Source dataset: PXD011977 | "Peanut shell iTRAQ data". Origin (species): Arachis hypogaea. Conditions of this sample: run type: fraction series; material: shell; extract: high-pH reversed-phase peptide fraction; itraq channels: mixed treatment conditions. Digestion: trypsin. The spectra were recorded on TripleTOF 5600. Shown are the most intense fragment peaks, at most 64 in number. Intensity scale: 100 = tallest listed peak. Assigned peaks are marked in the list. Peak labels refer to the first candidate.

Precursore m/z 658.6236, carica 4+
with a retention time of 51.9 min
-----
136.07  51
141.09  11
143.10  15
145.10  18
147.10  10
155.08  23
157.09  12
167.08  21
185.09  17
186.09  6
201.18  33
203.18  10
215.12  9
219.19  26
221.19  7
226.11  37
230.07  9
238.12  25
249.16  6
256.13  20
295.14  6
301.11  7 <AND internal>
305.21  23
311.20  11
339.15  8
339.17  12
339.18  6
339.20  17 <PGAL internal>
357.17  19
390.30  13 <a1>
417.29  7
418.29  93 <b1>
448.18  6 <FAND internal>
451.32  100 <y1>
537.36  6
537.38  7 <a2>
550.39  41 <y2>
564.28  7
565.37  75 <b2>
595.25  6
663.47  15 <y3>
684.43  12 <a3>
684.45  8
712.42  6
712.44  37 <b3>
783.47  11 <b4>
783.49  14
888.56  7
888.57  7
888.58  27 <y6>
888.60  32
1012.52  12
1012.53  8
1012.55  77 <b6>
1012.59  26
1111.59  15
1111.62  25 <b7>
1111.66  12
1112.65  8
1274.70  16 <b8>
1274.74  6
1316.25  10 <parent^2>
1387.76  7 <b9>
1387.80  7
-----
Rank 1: [+304.2054]-IFFANDVYLPSATPGALVK[+304.2054]
P(correct): 99%
Alternatives: none in contention
PTMs: an iTRAQ 8-plex tag on the N-terminus and an iTRAQ 8-plex tag on K19
Formula: C111[13C]14H195N27[15N]2O32
Explained intensity: 48%
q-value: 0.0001
Observed mass: 2630.465 Da